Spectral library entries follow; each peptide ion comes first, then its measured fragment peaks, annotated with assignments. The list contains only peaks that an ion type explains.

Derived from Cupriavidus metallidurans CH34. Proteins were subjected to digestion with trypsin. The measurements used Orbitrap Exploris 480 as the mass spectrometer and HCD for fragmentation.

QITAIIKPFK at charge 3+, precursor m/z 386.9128
129.102(982) [y1-H2O],
130.086(176) [y1-NH3],
145.097(467) [internal TA-CO],
147.113(310) [y1],
157.133(228) [internal AI-CO],
173.092(350) [internal TA],
185.129(94) [internal AI],
199.180(89) [internal II-CO],
214.155(163) [a2],
217.133(232) [internal PF-CO],
224.139(90) [b2-H2O],
225.123(58) [b2-NH3],
226.156(32) [internal KP],
227.177(28) [internal II],
242.186(68) [internal IK],
245.128(218) [internal PF],
260.169(33) [y4^2],
268.166(31) [internal ITA-H2O],
276.170(43) [y2-H2O],
286.175(101) [internal ITA],
294.181(208) [y2],
316.710(54) [y5^2],
325.185(86) [b3-H2O],
326.170(141) [b3-NH3],
373.251(106) [y6^2],
374.208(33) [y3-NH3],
380.909(130) [prec-H2O^3],
391.234(1000) [y3],
396.224(435) [b4-H2O],
408.772(125) [y7^2],
459.298(66) [y8^2],
501.316(99) [y4-H2O],
509.308(268) [b5-H2O],
519.329(331) [y4],
622.392(32) [b6-H2O],
632.412(429) [y5],
745.497(266) [y6],
816.534(70) [y7]
ID confidence: 99%